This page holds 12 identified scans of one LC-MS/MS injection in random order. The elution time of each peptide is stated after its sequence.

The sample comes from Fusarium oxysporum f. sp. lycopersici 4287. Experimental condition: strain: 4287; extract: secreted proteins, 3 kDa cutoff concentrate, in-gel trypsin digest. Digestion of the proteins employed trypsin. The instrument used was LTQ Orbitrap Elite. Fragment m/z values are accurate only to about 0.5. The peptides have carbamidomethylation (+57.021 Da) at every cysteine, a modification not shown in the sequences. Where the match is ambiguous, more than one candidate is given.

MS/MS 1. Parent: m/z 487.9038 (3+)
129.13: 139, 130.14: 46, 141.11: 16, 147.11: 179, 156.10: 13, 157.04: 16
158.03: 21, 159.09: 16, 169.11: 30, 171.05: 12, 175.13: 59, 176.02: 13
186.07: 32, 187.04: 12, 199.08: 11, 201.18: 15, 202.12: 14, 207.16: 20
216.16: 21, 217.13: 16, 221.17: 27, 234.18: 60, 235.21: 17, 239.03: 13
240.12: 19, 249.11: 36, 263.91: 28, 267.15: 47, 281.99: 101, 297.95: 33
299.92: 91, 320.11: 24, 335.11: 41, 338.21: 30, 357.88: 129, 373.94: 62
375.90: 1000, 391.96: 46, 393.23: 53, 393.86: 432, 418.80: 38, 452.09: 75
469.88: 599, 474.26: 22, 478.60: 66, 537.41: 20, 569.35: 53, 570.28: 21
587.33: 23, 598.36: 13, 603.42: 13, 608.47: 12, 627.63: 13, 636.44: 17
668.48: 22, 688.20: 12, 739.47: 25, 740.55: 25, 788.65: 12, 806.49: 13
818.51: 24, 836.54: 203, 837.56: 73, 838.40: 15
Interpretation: SSNAEHPAVSFTSK
Reliability: 99%
Competing matches: n/a
Explained peaks:
- y1-H2O, 129.13
- y1, 147.11
- b2, 175.13
- y2-H2O, 216.16
- y2, 234.18
- y8²⁺, 418.80
- y5, 569.35
- y5 M+1, 570.28
- y11²⁺, 587.33
- y6, 668.48
- y7, 739.47
- y8-H2O, 818.51
- y8, 836.54
- y8 M+1, 837.56
RT (min): 25.3

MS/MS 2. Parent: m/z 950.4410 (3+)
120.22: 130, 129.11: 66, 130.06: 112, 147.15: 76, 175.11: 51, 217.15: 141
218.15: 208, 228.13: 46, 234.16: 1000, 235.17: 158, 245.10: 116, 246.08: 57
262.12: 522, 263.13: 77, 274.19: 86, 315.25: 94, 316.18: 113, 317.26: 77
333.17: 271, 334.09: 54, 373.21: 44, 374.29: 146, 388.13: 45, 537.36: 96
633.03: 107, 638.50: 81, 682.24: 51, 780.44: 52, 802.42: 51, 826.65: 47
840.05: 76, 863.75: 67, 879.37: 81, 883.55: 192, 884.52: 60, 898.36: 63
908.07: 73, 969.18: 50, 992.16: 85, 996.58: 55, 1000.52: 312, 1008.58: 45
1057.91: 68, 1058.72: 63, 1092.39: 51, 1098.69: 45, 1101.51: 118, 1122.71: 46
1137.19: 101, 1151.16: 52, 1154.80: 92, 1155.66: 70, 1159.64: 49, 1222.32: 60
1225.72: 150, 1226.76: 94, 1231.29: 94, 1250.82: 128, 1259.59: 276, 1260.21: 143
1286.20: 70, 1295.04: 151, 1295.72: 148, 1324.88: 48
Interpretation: NFAGGSDSDGQGHGTHVAGTIGSTTYGVAK
Reliability: 99%
Competing matches: n/a
Explained peaks:
- immonium F, 120.22
- y1-H2O, 129.11
- y1-NH3, 130.06
- y1, 147.15
- y2, 218.15
- a2, 234.16
- b2-NH3, 245.10
- b2, 262.12
- b3-H2O, 315.25
- b3-NH3, 316.18
- b3, 333.17
- b4-NH3, 373.21
- y4, 374.29
- y5, 537.36
- y6, 638.50
- y18²⁺, 879.37
- y9, 883.55
- y9 M+1, 884.52
- y10, 996.58
- y23²⁺, 1101.51
- y12, 1154.80
- y12 M+1, 1155.66
- y13, 1225.72
- y13 M+1, 1226.76
- y28²⁺, 1295.04
- y14, 1324.88
RT (min): 38.3

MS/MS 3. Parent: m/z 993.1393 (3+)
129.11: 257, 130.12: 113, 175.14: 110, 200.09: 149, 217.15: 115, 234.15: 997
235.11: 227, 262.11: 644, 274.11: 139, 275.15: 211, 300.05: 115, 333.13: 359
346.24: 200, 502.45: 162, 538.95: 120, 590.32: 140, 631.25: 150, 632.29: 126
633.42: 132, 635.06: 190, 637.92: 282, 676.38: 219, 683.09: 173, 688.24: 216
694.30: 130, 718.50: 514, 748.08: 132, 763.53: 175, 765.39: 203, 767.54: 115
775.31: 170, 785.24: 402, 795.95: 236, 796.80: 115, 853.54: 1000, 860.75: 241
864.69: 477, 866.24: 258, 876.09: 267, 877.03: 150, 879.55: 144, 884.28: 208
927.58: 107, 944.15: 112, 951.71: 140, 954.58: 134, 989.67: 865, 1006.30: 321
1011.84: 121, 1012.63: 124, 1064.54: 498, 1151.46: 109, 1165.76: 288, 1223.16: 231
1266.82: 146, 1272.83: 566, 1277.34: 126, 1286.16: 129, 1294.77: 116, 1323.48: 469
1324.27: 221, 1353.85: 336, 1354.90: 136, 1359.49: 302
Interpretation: NFAGGSDSDGQGHGTHVAGTIGSTTYGVAKK
Reliability: 99%
Competing matches: n/a
Explained peaks:
- y1-H2O, 129.11
- a2, 234.15
- b2, 262.11
- y2, 275.15
- b3, 333.13
- y3, 346.24
- y5, 502.45
- b7-H2O, 631.25
- b16²⁺, 763.53
- b20²⁺, 927.58
- y9, 954.58
- b22²⁺, 1012.63
- y22²⁺, 1064.54
- y27²⁺, 1294.77
- y28²⁺, 1323.48
- y14, 1353.85
- y14 M+1, 1354.90
RT (min): 32.3

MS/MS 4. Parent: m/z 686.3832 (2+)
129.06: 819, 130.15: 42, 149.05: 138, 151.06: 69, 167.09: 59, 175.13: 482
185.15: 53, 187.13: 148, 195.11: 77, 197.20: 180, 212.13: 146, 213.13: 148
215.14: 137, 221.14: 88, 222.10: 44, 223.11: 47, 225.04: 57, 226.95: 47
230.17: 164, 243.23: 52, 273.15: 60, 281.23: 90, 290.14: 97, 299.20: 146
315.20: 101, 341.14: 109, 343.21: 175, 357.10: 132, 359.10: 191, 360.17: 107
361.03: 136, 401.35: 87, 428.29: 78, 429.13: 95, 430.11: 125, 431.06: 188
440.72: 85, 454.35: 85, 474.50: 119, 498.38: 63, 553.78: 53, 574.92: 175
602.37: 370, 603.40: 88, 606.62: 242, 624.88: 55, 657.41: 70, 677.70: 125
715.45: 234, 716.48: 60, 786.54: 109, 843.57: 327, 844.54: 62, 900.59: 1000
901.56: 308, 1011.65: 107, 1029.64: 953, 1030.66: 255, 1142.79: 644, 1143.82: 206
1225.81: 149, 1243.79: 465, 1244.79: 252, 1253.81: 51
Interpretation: KTIEGGAIGAAIDR
Reliability: 99%
Competing matches: n/a
Explained peaks:
- y1, 175.13
- b2-H2O, 212.13
- b2-NH3, 213.13
- b2, 230.17
- y2-NH3, 273.15
- y2, 290.14
- a3, 315.20
- b3, 343.21
- b4-H2O, 454.35
- y4, 474.50
- y6, 602.37
- y6 M+1, 603.40
- b7, 657.41
- p-H2O²⁺, 677.70
- y7, 715.45
- y7 M+1, 716.48
- y8, 786.54
- y9, 843.57
- y9 M+1, 844.54
- y10, 900.59
- y10 M+1, 901.56
- y11-H2O, 1011.65
- y11, 1029.64
- y11 M+1, 1030.66
- y12, 1142.79
- y12 M+1, 1143.82
- y13-H2O, 1225.81
- y13, 1243.79
- y13 M+1, 1244.79
RT (min): 35.8

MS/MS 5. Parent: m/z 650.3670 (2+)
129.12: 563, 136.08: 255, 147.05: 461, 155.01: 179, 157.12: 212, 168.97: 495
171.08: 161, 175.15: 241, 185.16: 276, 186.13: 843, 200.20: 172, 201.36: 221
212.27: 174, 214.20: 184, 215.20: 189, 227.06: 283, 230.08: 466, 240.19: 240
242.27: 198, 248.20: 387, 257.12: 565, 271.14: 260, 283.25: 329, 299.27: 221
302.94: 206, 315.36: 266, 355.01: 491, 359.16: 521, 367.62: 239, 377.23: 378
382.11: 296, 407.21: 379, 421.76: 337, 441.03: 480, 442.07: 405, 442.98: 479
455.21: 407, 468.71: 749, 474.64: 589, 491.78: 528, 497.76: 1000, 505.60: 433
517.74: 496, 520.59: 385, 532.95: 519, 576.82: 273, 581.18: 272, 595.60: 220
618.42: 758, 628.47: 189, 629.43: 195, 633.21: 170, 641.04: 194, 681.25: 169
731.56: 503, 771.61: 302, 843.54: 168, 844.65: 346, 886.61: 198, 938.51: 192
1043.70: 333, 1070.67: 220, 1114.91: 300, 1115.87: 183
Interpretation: GQAAQLLLQETK
Reliability: 99%
Competing matches: n/a
Explained peaks:
- y1-H2O, 129.12
- y1, 147.05
- b2, 186.13
- b3-NH3, 240.19
- y2, 248.20
- b3, 257.12
- y3, 377.23
- y5, 618.42
- y6, 731.56
- y7, 844.65
- y9, 1043.70
RT (min): 52.7

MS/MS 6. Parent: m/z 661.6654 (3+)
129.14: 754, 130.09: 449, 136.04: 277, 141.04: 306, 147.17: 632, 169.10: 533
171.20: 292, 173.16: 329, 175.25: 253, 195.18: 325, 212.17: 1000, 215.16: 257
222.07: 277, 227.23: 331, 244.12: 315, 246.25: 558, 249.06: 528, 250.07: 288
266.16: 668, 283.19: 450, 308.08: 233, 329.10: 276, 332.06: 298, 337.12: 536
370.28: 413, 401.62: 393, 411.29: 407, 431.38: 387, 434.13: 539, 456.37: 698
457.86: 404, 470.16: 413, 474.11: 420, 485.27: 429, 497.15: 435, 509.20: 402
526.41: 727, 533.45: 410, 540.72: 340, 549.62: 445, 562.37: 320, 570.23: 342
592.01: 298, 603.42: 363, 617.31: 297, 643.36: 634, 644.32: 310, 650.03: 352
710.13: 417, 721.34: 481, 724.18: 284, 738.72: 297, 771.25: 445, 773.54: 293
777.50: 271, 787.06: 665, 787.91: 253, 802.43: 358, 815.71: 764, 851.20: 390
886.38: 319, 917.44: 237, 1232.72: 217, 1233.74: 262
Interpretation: NPAAGPGWDTVDKAEEVVK
Reliability: 99%
Competing matches: n/a
Explained peaks:
- y1-H2O, 129.14
- y1, 147.17
- b2, 212.17
- y2, 246.25
- b3, 283.19
- b5, 411.29
- b9²⁺, 434.13
- y9²⁺, 509.20
- y5, 603.42
- y11²⁺, 617.31
- y12²⁺, 710.13
- y13²⁺, 738.72
- y14²⁺, 787.06
- y7, 802.43
- y15²⁺, 815.71
- y16²⁺, 851.20
- y17²⁺, 886.38
- y8, 917.44
- y11, 1232.72
RT (min): 62.6

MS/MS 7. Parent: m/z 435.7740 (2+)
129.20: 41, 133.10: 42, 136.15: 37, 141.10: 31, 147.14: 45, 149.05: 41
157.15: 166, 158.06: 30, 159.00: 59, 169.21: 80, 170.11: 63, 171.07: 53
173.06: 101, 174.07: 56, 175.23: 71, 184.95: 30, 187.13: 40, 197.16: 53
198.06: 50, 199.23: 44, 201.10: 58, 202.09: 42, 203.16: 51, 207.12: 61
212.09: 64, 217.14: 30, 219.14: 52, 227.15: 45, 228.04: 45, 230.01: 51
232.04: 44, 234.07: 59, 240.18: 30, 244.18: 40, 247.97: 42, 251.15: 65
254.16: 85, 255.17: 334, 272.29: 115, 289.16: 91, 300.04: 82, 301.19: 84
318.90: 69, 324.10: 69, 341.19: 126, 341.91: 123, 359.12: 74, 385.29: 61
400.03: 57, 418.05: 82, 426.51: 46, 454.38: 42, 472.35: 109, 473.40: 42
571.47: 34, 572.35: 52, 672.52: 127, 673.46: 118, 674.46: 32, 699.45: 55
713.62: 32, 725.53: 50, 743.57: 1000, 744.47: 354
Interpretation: SLVVSIPR
Reliability: 98%
Competing matches: n/a
Explained peaks:
- y1-H2O, 157.15
- a2, 173.06
- y1, 175.23
- b2, 201.10
- y2-H2O, 254.16
- y2-NH3, 255.17
- y2 or a3, 272.29
- b3, 300.04
- y3, 385.29
- y4-H2O, 454.38
- y4, 472.35
- y4 M+1, 473.40
RT (min): 64.6

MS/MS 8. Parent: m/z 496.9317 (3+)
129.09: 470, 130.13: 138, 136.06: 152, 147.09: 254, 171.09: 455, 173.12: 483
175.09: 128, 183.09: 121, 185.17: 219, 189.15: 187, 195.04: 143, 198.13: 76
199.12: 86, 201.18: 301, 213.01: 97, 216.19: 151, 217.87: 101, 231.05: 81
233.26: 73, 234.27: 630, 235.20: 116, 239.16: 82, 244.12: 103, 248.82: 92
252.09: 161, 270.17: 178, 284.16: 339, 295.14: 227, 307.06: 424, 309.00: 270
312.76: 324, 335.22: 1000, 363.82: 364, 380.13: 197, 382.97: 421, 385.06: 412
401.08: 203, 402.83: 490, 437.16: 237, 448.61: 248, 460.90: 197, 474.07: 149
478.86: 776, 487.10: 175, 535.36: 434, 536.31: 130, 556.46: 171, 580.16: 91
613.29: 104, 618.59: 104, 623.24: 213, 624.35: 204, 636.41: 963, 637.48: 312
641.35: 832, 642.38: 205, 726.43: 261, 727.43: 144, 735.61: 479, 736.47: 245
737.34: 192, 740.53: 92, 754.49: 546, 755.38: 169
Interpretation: GAGHNFGIVTSITSK
Reliability: 99%
Competing matches: n/a
Explained peaks:
- b2, 129.09
- y1, 147.09
- y2-H2O, 216.19
- y2, 234.27
- y3, 335.22
- b5, 437.16
- y5, 535.36
- y5 M+1, 536.31
- y6, 636.41
- y6 M+1, 637.48
- b7, 641.35
- b7 M+1, 642.38
- y7, 735.61
- y7 M+1, 736.47
- b8, 754.49
- b8 M+1, 755.38
RT (min): 47.1

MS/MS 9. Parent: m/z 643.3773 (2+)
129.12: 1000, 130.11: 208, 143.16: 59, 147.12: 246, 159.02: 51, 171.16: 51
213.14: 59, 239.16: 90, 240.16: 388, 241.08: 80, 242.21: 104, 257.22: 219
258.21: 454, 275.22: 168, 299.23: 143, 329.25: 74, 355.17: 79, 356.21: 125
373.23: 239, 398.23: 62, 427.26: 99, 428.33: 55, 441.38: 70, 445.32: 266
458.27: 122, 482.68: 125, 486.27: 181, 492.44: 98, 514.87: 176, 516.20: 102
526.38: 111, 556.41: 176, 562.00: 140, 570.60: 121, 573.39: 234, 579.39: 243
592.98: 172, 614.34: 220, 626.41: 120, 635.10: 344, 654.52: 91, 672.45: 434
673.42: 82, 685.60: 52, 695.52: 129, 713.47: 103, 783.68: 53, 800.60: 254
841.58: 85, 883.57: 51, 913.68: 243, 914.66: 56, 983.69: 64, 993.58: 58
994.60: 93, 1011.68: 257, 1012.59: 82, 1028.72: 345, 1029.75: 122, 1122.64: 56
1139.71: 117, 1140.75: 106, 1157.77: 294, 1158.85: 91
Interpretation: KEDLKVQGLQK
Reliability: 99%
Competing matches: n/a
Explained peaks:
- y1-H2O, 129.12
- y1, 147.12
- b2-H2O, 240.16
- y2-H2O, 257.22
- b2, 258.21
- y2, 275.22
- b3-H2O, 355.17
- b3-NH3, 356.21
- b3, 373.23
- y4-H2O, 427.26
- y4, 445.32
- a4, 458.27
- b4, 486.27
- y9²⁺, 514.87
- b10²⁺ or y10-H2O²⁺, 570.60
- y5, 573.39
- y10²⁺, 579.39
- b5, 614.34
- y6, 672.45
- y6 M+1, 673.42
- a6, 685.60
- b6-H2O, 695.52
- b6, 713.47
- y7, 800.60
- b7, 841.58
- y8, 913.68
- y8 M+1, 914.66
- a9, 983.69
- b9-H2O, 993.58
- b9-NH3, 994.60
- b9, 1011.68
- b9 M+1, 1012.59
- y9, 1028.72
- y9 M+1, 1029.75
- b10-NH3, 1122.64
- b10, 1139.71
- b10 M+1, 1140.75
- y10, 1157.77
- y10 M+1, 1158.85
RT (min): 22.9

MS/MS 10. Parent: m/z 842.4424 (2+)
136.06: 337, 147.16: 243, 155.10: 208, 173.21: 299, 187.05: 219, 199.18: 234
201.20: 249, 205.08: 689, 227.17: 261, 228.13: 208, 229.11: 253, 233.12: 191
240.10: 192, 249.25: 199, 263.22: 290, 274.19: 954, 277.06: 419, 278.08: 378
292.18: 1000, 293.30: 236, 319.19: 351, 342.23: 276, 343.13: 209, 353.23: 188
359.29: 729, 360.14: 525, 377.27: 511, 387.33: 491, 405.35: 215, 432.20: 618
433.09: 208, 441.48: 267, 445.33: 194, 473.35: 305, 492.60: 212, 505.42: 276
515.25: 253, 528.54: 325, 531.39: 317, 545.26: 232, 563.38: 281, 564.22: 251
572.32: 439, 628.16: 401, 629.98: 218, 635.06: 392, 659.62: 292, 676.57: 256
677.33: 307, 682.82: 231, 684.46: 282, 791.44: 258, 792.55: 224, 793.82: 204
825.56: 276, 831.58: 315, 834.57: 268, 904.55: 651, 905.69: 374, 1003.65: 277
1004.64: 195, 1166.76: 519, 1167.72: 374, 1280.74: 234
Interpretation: FGSIIYVINNMLGDK
Reliability: 99%
Competing matches: n/a
Explained peaks:
- immonium Y, 136.06
- y1, 147.16
- b2-H2O, 187.05
- b2, 205.08
- b3-H2O, 274.19
- b3, 292.18
- y3, 319.19
- a4, 377.27
- b4, 405.35
- y4, 432.20
- y4 M+1, 433.09
- y5-H2O, 545.26
- y5, 563.38
- y6, 677.33
- y7, 791.44
- y8, 904.55
- y8 M+1, 905.69
- y9, 1003.65
- y9 M+1, 1004.64
- y10, 1166.76
- y10 M+1, 1167.72
RT (min): 107.9

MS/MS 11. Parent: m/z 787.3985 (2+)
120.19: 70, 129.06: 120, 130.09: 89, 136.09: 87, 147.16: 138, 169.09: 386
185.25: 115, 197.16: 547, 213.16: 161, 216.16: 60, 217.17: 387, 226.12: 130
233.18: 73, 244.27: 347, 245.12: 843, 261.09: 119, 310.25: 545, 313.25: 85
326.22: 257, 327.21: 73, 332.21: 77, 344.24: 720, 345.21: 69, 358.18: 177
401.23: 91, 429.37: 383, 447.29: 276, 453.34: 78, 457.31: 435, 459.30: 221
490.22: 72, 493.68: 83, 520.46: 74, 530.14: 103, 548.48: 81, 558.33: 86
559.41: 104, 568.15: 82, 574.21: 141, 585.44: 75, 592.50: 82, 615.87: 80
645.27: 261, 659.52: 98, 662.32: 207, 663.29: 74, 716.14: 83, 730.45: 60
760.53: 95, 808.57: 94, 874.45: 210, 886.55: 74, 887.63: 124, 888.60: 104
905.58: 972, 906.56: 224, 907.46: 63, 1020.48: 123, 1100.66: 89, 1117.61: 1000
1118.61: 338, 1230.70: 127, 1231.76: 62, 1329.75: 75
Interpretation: FPVLPDPYADTNPK
Reliability: 99%
Competing matches: n/a
Explained peaks:
- y1-H2O, 129.06
- immonium Y, 136.09
- y1, 147.16
- a2, 217.17
- y2-H2O, 226.12
- y2, 244.27
- b2, 245.12
- b3-H2O, 326.22
- b3, 344.24
- y3, 358.18
- a4, 429.37
- y8²⁺, 453.34
- b4, 457.31
- y4, 459.30
- y10²⁺, 559.41
- y5, 574.21
- y11²⁺, 615.87
- y6, 645.27
- y7, 808.57
- y8, 905.58
- y8 M+1, 906.56
- y9, 1020.48
- y10, 1117.61
- y10 M+1, 1118.61
- y11, 1230.70
- y11 M+1, 1231.76
- y12, 1329.75
RT (min): 79.0

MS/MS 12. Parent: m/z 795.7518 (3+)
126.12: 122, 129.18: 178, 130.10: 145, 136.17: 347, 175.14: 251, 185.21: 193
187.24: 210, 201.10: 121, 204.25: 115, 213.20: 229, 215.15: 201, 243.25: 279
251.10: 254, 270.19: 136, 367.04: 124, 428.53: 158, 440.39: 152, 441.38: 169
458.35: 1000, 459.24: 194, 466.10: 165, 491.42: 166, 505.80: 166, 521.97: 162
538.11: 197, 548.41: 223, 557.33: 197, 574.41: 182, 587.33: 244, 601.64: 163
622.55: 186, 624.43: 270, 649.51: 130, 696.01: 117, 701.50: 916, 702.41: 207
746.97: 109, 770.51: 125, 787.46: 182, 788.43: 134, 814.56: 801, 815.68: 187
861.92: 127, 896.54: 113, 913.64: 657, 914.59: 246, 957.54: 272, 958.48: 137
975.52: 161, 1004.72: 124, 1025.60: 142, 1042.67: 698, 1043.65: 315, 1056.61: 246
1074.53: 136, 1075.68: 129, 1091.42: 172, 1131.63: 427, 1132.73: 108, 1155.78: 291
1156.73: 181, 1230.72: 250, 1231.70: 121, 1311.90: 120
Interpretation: IHTNSAYSTVGVIEVLNEPVSR
Reliability: 99%
Competing matches: n/a
Explained peaks:
- b2²⁺, 126.12
- immonium Y, 136.17
- y1, 175.14
- y4-H2O, 440.39
- y4-NH3, 441.38
- y4, 458.35
- y4 M+1, 459.24
- y9²⁺, 521.97
- b10²⁺, 538.11
- b11-H2O²⁺, 557.33
- y5, 587.33
- b6, 624.43
- y6, 701.50
- y6 M+1, 702.41
- b7, 787.46
- y7, 814.56
- y7 M+1, 815.68
- y8-NH3, 896.54
- y8, 913.64
- y8 M+1, 914.59
- b9-H2O, 957.54
- b9, 975.52
- y9-NH3, 1025.60
- y9, 1042.67
- y9 M+1, 1043.65
- b10-H2O, 1056.61
- b10, 1074.53
- b11, 1131.63
- b11 M+1, 1132.73
- y10, 1155.78
- y10 M+1, 1156.73
- b12, 1230.72
- b12 M+1, 1231.70
- y12, 1311.90
RT (min): 76.6